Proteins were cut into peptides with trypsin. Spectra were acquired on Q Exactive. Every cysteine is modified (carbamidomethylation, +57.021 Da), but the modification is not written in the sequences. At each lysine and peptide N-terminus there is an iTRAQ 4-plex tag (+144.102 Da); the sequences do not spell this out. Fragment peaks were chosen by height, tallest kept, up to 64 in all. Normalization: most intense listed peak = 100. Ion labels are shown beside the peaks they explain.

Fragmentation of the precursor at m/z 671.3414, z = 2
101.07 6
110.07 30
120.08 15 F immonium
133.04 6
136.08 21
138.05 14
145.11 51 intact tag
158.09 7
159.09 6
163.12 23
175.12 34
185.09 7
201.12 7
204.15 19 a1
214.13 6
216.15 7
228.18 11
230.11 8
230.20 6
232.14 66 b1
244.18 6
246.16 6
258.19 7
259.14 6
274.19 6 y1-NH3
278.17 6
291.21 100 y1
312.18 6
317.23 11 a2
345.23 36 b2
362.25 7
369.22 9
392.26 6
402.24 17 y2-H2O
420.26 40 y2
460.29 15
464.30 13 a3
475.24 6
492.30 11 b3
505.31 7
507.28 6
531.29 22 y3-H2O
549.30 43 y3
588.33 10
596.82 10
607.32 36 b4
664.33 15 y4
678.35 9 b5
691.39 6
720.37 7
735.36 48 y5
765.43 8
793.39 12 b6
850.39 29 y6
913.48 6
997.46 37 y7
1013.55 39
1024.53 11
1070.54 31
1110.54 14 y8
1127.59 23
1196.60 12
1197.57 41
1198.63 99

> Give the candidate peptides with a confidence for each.
SIFDADEEK (confident, 99%)

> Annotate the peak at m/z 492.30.
The ion at m/z 492.30 is b3, corresponding to the first 3 residues (SIF), charge 1+.

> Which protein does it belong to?
ADP-ribosylation factor-binding protein GGA2 (Gga2, Q6P5E6), residues 185 to 193.